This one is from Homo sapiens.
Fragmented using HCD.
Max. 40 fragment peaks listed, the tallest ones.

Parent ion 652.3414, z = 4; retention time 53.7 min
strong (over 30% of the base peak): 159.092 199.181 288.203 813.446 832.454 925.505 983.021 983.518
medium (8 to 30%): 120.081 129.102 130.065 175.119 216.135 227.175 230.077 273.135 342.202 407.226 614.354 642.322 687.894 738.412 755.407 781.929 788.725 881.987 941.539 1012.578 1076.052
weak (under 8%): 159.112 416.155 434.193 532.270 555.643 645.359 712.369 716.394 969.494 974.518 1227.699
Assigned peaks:
614.354 y6
1012.578 y9 +LRE
1227.699 y11 +SK
687.894 y12++ +F
738.412 y13++ +T
781.929 y14++ +S
832.454 y15++ +T
881.987 y16++ +V
925.505 y17++ +S
983.021 y18++ +D
1076.052 y19++ +W
227.175 b2 +LL
342.202 b3 +D
642.322 b5 +NW
199.181 a2
216.135 int(SK)
230.077 int(DN)
416.155 int(DNW)
120.081 Imm-F
159.092 Imm-W
983.518 y18++ 13C
Candidate sequences:
1. LLDNWDSVTSTFSKLREQLGPVT: 99%
Modified residues: none; Error: -0.9 ppm; Matched intensity: 56%; Neutral mass: 2605.336 Da; Stretches of unproven order: S13-K14, L15-E17, Q18-T23